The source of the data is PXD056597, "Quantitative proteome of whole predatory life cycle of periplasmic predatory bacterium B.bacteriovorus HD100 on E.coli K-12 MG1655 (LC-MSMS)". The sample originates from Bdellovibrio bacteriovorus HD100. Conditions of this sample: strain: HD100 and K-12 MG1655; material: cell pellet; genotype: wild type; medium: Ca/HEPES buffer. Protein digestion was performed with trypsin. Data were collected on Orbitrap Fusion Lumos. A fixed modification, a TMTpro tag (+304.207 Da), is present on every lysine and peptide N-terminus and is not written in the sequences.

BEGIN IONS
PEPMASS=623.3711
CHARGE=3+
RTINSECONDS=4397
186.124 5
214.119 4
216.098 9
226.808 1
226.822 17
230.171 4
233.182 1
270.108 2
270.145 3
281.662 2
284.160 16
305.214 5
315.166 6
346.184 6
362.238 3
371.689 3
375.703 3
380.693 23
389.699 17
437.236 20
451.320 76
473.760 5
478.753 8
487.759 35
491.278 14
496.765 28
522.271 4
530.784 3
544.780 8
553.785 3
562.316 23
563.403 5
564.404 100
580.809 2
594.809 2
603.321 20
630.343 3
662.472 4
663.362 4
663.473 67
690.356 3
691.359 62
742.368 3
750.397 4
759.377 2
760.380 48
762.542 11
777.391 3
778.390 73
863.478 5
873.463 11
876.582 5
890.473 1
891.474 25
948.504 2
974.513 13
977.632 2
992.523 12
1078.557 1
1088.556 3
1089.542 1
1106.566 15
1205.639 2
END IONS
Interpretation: GEAESLTNVVLK
Confidence in the match: 0.99
Modified residues: only the fixed ones
Formula: C70[13C]14H144N16[15N]4O26
Precursor mass error: +0.2 ppm
Bonds covered: 11 of 11
Protein match: Xaa-Pro aminopeptidase (pepP, Q6MN88)
Location: 413-424
Observed mass: 1867.091 Da
Fragment ions: y1 451.320, y2 564.404, y3 663.473, y4 762.542, y5 876.582, y6 977.632, b1 362.238, b2 491.278, b3 562.316, b4 691.359, b5 778.390, b6 891.474, b7 992.523, b8 1106.566, b9 1205.639, b5-H2O 760.380, b6-H2O 873.463, b7-H2O 974.513, b8-H2O 1088.556, b8-NH3 1089.542, a4 663.362, a5 750.397, a6 863.478, internal-NV-CO 186.124, internal-NV 214.119, internal-TN 216.098, internal-TNV 315.166, whole tag 305.214